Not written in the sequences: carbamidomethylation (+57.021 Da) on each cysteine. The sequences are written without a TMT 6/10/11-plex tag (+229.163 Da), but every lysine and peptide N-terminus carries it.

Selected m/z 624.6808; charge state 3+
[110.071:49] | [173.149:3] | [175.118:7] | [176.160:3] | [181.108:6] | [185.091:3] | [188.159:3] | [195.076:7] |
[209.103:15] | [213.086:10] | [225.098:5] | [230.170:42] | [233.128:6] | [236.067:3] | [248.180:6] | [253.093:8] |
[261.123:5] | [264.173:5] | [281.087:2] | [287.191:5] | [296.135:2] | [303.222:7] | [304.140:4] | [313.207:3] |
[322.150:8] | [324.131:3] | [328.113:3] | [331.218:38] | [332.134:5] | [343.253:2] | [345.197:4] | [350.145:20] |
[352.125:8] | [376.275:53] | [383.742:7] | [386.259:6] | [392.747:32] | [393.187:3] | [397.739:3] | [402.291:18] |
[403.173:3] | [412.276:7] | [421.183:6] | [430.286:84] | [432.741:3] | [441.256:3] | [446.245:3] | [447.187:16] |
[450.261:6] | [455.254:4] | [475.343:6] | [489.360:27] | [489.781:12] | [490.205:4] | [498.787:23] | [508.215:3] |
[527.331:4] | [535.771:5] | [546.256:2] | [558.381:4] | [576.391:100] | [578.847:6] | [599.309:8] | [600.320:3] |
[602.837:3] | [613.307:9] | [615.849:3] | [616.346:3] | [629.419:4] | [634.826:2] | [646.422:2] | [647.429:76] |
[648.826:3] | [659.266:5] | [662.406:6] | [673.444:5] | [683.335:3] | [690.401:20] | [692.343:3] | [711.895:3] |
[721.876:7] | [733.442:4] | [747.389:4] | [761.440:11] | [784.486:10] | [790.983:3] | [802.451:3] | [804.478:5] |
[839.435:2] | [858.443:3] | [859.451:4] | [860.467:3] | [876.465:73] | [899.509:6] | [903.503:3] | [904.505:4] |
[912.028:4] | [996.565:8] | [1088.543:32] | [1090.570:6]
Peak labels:
y(1)	376.275
y(2)	489.360
y(3)	576.391
y(4)	647.429
y(5)	784.486
y(5) 2+	392.747
y(6)	899.509
y(6) 2+	450.261
y(7)	996.565
y(7) 2+	498.787
y(11) 2+	721.876
b(1)	331.218
b(2)	430.286
b(4)	690.401
b(5)	761.440
b(6)	876.465
b(8)	1088.543
b(9) 2+	613.307
b(10) 2+	648.826
b(11) 2+	692.343
y(3)-H2O	558.381
y(4)-H2O	629.419
y(5)-H2O 2+	383.742
y(6)-H2O 2+	441.256
y(7)-H2O 2+	489.781
b(2)-H2O	412.276
b(11)-H2O 2+	683.335
a(1)	303.222
a(2)	402.291
a(4)	662.406
a(5)	733.442
int(HA-CO)	181.108
int(DP-CO)	185.091
int(HA)	209.103
int(DP)	213.086
int(DH-CO)	225.098
int(PY-CO)	233.128
int(DH)	253.093
int(PY)	261.123
int(HAS)	296.135
int(DHA)	324.131
int(DPD)	328.113
int(PDH)	350.145
int(PDHA)	421.183
int(PYAD)	447.187
int(PDHAS)	508.215
int(PYADPD)	659.266
immonium H	110.071
cleaved tag	230.170
Candidate: TVPYADPDHASLK (secure)
Modifications: only the fixed ones
Molecular formula: C79[13C]8H136N18[15N]2O25
Calculated mass: 1871.0195 Da
Error: +0.6 ppm
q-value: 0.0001
Protein match: Presequence protease, mitochondrial (Pitrm1, Q8K411)
Organism: Mus musculus
Stretches of unproven order: P3-Y4

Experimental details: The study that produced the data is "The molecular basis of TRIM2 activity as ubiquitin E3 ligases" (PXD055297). Organisms in this study: Homo sapiens and Mus musculus. The sample: method: TMT isobaric labelling, high pH reversed-phase fractionation, nanoLC-MS/MS DDA; fraction: fraction 11. Protease for the digest: trypsin. The method of fragmentation was HCD.